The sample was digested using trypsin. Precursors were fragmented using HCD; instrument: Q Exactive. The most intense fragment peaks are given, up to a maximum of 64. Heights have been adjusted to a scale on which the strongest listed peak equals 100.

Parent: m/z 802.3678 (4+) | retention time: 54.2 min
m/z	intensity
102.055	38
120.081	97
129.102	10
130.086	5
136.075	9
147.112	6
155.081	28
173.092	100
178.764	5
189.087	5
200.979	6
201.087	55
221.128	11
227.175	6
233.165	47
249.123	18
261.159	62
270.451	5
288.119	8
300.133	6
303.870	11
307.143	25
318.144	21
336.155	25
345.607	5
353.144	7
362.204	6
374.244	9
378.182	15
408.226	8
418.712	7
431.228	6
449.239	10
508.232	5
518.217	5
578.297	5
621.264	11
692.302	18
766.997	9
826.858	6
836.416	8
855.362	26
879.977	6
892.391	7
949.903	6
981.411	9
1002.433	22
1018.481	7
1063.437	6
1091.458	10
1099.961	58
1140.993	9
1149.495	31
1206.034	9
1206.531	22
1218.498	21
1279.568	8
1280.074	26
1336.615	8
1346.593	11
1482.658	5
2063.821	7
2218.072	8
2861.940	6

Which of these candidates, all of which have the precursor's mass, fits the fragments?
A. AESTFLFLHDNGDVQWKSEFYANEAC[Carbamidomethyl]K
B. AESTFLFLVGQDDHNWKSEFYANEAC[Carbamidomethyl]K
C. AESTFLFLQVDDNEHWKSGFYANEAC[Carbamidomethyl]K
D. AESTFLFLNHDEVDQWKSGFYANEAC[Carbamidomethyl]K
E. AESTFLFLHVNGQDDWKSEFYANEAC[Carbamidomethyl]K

B
b and y ions matched: 14 for A, 17 for B, 12 for C, 12 for D and 14 for E.

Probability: 99%
Fragment ions: immonium E 102.055 | immonium F 120.081 | y1-H2O 129.102 | y1-NH3 130.086 | immonium Y 136.075 | y1 147.112 | a2 173.092 | ST internal 189.087 | b2 201.087 | TF-CO internal 221.128 | FL-CO internal 233.165 | TF internal 249.123 | FL internal 261.159 | b3 288.119 | y2 307.143 | STF-H2O internal 318.144 | STF internal 336.155 | TFL internal 362.204 | LFL internal 374.244 | y3 378.182 | FLF internal 408.226 | STFL internal 449.239 | b5-H2O 518.217 | y5 621.264 | y6 692.302 | y7 855.362 | y14^2 892.391 | y15^2 949.903 | y8 1002.433 | y18-NH3^2 1091.458 | y18^2 1099.961 | y19-NH3^2 1140.993 | y19^2 1149.495 | y20^2 1206.034 | y20^2 isotope 1206.531 | y10 1218.498 | y21^2 1279.568 | y11 1346.593